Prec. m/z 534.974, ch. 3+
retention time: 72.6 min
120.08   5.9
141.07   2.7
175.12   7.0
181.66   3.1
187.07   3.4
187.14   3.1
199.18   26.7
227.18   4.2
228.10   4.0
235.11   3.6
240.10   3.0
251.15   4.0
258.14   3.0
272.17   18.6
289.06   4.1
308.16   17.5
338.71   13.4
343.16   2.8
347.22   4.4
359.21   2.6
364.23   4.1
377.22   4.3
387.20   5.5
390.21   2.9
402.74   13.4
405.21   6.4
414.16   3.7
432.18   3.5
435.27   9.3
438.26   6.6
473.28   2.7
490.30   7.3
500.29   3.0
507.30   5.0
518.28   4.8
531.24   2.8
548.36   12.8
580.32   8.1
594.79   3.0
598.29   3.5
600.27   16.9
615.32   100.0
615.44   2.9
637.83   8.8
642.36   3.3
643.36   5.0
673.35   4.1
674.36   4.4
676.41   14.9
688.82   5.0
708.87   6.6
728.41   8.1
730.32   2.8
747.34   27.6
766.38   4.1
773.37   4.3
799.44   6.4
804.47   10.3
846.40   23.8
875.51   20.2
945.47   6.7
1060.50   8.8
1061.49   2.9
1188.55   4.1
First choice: LHLALQQAIPQQSR
Confidence: 99%
PTMs: none; Calculated monoisotopic mass: 1601.9002 Da; Explained intensity: 46%; Backbone bonds with an ion: 10 of 13; Protein: Possible acyl-CoA dehydrogenase FadE36 (fadE36, O69727); Location: 192-205; Organism: Mycobacterium tuberculosis
Peak annotations: 175.12 (y1 +R) | 390.21 (y3 +QS) | 615.32 (y5 +PQ) | 308.16 (y5^2) | 728.41 (y6 +I) | 799.44 (y7 +A) | 251.15 (b2 +LH) | 364.23 (b3 +L) | 435.27 (b4 +A) | 548.36 (b5 +L) | 676.41 (b6 +Q) | 338.71 (b6^2) | 804.47 (b7 +Q) | 402.74 (b7^2) | 875.51 (b8 +A) | 438.26 (b8^2) | 598.29 (y5-NH3)
Likely also present: LISTGADVVFGC(+57.02)HAR, charge 3, m/z 534.94; its peaks: 227.18 (b2) | 600.27 (y5) | 747.34 (y6) | 846.40 (y7) | 945.47 (y8) | 1060.50 (y9) | 1188.55 (y11)

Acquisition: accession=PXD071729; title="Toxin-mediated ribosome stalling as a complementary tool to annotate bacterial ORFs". Taxon: Mycobacterium tuberculosis H37Rv. Proteolysis was carried out with trypsin. Instrument used: Orbitrap Eclipse.